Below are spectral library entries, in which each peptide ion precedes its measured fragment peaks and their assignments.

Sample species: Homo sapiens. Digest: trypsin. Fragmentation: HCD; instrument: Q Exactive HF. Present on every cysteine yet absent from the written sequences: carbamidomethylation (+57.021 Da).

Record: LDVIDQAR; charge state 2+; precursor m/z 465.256
120.081 20
128.107 3
129.102 11
130.086 5
136.076 35
143.118 4
147.113 9
156.077 3
157.134 4
158.092 2 y1-NH3
173.128 16
175.119 11 y1
182.081 2
183.112 9
185.129 3
185.165 9
187.108 3
197.117 3
197.128 3
199.108 2
199.181 3
201.123 14 a2
207.080 3
213.160 4
214.119 2
221.095 20
223.091 4
227.128 3
229.118 20 b2
229.130 2 y2-NH3
235.144 2
237.089 2
239.106 100
241.100 6
251.106 4
253.118 2
255.101 3
272.173 2
279.084 2
282.181 2
283.144 6
294.182 2
295.077 2
317.218 2
328.187 4 b3
374.215 13 y3
388.256 4
429.206 7
440.262 3
446.204 18
446.240 2
447.202 15
448.199 2
456.216 2
472.288 2
489.242 24 y4
517.297 2
589.350 2
596.841 2
602.326 26 y5
618.347 9
701.395 22 y6
765.416 3
816.421 20 y7
Probability correct: 0.99